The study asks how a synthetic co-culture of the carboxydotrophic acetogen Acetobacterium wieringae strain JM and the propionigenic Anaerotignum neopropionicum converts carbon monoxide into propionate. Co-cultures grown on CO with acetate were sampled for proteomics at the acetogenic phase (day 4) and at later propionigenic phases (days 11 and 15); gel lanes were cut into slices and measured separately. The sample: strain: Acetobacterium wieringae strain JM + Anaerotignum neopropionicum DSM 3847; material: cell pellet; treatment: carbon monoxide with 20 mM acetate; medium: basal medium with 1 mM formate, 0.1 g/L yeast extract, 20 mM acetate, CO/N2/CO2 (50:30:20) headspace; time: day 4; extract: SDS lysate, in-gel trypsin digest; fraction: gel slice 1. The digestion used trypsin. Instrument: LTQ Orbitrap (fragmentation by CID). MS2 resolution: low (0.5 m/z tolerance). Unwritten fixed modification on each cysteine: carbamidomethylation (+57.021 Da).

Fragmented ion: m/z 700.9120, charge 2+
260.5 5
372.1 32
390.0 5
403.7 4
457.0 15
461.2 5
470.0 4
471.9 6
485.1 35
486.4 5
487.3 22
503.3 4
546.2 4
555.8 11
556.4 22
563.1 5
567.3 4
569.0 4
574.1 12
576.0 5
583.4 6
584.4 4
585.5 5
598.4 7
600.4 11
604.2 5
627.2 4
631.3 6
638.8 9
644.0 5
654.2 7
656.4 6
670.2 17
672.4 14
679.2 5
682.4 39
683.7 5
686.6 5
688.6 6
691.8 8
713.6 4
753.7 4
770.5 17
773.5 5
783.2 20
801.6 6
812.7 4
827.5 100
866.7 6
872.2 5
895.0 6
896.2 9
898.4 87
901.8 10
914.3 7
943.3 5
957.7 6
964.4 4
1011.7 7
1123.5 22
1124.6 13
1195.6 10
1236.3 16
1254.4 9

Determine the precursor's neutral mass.
Evaluating 2 × (m/z − 1.00728) gives 1399.809 Da.

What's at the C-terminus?
Lysine (K)

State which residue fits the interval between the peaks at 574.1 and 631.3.
Subtraction gives 57.2, which matches the residue mass of glycine (G) (57.0).

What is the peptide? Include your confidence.
1. EM(+15.99)LLAGGLINLIK: very strong, 99%

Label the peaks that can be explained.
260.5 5 unassigned
372.1 32 b3-H2O
390.0 5 b3
403.7 4 unassigned
457.0 15 unassigned
461.2 5 unassigned
470.0 4 unassigned
471.9 6 unassigned
485.1 35 b4-H2O
486.4 5 unassigned
487.3 22 y4
503.3 4 b4
546.2 4 a5
555.8 11 unassigned
556.4 22 b5-H2O
563.1 5 unassigned
567.3 4 unassigned
569.0 4 unassigned
574.1 12 b5
576.0 5 unassigned
583.4 6 y5-NH3
584.4 4 unassigned
585.5 5 unassigned
598.4 7 unassigned
600.4 11 y5
604.2 5 unassigned
627.2 4 unassigned
631.3 6 b6
638.8 9 unassigned
644.0 5 unassigned
654.2 7 unassigned
656.4 6 unassigned
670.2 17 b7-H2O
672.4 14 unassigned
679.2 5 unassigned
682.4 39 unassigned
683.7 5 unassigned
686.6 5 unassigned
688.6 6 unassigned
691.8 8 p-H2O 2+
713.6 4 y6
753.7 4 unassigned
770.5 17 y7
773.5 5 unassigned
783.2 20 b8-H2O
801.6 6 unassigned
812.7 4 unassigned
827.5 100 y8
866.7 6 unassigned
872.2 5 unassigned
895.0 6 unassigned
896.2 9 unassigned
898.4 87 y9
901.8 10 unassigned
914.3 7 b9
943.3 5 unassigned
957.7 6 unassigned
964.4 4 unassigned
1011.7 7 y10
1123.5 22 b11-H2O
1124.6 13 unassigned
1195.6 10 unassigned
1236.3 16 unassigned
1254.4 9 unassigned

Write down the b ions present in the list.
b3, b4, b5, b6 and b9.